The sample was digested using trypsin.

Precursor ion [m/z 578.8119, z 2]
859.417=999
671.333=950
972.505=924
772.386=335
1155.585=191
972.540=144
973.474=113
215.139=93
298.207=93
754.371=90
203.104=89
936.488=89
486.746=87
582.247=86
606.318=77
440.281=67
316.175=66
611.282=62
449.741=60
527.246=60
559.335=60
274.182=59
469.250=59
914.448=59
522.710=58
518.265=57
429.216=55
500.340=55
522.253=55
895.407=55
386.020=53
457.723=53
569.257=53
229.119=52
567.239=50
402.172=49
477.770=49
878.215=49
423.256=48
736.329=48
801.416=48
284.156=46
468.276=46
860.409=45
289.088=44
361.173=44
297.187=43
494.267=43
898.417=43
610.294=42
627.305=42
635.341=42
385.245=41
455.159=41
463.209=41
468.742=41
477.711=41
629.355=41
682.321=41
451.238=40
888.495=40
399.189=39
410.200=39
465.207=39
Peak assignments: y5 671.333; y6 +T 772.386; y7 +S 859.417; y8 +L 972.505; y8^2+ 486.746; b3 +AIL 298.207; b4 +S 385.245; y6-H2O 754.371; b5-H2O 468.276
Suggested sequence: AILSTPYTYK
Estimated confidence: 0.90
PTMs: none; Chemical formula: C55H85N11O16; Theoretical neutral mass: 1155.6176 Da; Bonds covered: 4 of 9; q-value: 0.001; Precursor neutral mass: 1155.609 Da; Order taken from the database: A1-I2, P6-K10